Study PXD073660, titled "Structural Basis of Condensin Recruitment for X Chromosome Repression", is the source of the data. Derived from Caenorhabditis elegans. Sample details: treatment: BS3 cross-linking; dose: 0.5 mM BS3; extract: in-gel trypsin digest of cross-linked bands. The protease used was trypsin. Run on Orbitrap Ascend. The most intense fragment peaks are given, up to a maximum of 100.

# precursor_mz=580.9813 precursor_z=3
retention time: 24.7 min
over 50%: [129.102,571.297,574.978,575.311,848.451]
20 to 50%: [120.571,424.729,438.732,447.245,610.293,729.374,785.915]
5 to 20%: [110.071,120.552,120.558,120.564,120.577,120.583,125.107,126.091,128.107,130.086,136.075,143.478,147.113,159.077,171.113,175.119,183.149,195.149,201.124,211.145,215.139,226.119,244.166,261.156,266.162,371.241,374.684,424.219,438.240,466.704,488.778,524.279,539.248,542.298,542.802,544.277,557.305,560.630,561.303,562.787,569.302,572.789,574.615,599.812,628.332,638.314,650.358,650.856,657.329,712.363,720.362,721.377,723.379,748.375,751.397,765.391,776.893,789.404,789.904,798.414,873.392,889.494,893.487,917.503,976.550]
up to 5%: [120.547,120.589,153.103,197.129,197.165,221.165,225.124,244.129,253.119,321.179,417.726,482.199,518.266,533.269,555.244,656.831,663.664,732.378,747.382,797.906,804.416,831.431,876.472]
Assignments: {"147.11": "y(1)", "261.16": "y(2)", "424.22": "y(3)", "539.25": "y(4)", "638.31": "y(5)", "751.40": "y(6)", "848.45": "y(7)", "424.73": "y(7)^2", "976.55": "y(8)", "488.78": "y(8)^2", "557.31": "y(9)^2", "729.37": "y(12)^2", "785.92": "y(13)^2", "524.28": "y(13)^3", "171.11": "b(1)", "628.33": "b(5)", "765.39": "b(6)", "893.49": "b(7)", "447.25": "b(7)^2", "129.10": "y(1)-H2O", "130.09": "y(1)-NH3", "244.13": "y(2)-NH3", "831.43": "y(7)-NH3", "720.36": "y(12)-H2O^2", "747.38": "b(6)-H2O", "374.68": "b(6)-NH3^2", "438.24": "b(7)-H2O^2", "438.73": "b(7)-NH3^2", "650.36": "b(11)-H2O^2", "732.38": "b(12)-NH3^2", "789.40": "b(13)-NH3^2", "574.98": "precursor-H2O^3", "575.31": "precursor-NH3^3", "183.15": "internal PL-CO", "201.12": "internal LS", "211.15": "internal PL", "266.16": "internal HK", "482.20": "internal SQEH", "110.07": "immonium H", "136.08": "immonium Y", "650.86": "b(11)-H2O^2 iso1", "789.90": "b(13)-NH3^2 iso1"}
Peptide call: (ac)-KLSQEHKPLVDYNK (probable)
Modifications: acetylation on the N-terminus; Elemental formula: C78H125N21O24; Error: +0.8 ppm; Bond coverage: 11 of 13; Species: Caenorhabditis elegans; Observed mass: 1739.922 Da; Order not fixed by the main ion series: S3-E5